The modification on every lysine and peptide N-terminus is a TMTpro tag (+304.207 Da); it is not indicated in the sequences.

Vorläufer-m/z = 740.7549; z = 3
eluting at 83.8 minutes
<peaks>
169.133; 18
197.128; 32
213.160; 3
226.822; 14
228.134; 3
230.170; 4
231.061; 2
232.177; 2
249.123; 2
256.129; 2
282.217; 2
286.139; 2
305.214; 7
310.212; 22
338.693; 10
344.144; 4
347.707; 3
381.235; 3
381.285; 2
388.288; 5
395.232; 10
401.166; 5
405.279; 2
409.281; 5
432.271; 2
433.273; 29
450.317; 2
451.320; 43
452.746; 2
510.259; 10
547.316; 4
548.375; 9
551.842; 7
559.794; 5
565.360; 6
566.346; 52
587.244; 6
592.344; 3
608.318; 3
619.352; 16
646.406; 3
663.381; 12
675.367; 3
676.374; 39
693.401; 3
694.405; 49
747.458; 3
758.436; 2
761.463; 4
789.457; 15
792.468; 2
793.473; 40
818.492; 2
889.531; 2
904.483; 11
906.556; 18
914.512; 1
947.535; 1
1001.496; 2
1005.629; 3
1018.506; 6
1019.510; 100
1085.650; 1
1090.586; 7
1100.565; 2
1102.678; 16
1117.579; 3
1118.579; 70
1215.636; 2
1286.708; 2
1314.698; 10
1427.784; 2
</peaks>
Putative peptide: QWGIDDVPVIVQDK, 99%
Modified residues: only the fixed ones | Formula: C89[13C]14H164N20[15N]4O29 | Calculated monoisotopic mass: 2219.2447 Da | Explained intensity: 82% | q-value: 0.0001 | Measured neutral mass: 2219.243 Da | Order taken from the database: none
Identified fragments:
y1+ 451.320
y2+ 566.346
y3+ 694.405
y3++ 347.707
y4+ 793.473
y5+ 906.556
y6+ 1005.629
y7+ 1102.678
y7++ 551.842
b1+ 433.273
b2+ 619.352
b3+ 676.374
b4+ 789.457
b5+ 904.483
b6+ 1019.510
b7+ 1118.579
b8+ 1215.636
b9+ 1314.698
b10+ 1427.784
y5-NH3+ 889.531
y7-NH3+ 1085.650
b6-H2O+ 1001.496
b7-H2O+ 1100.565
a1+ 405.279
a4+ 761.463
a7+ 1090.586
a9+ 1286.708
internal-VP-CO 169.133
internal-VP 197.128
internal-VI 213.160
internal-VQ 228.134
internal-DD 231.061
internal-GID 286.139
internal-PVI 310.212
internal-IDD 344.144
internal-GIDD 401.166
internal-VPVI 409.281
cleaved tag 305.214

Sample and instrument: The protease used was trypsin. Analysis was carried out on Orbitrap Fusion Lumos.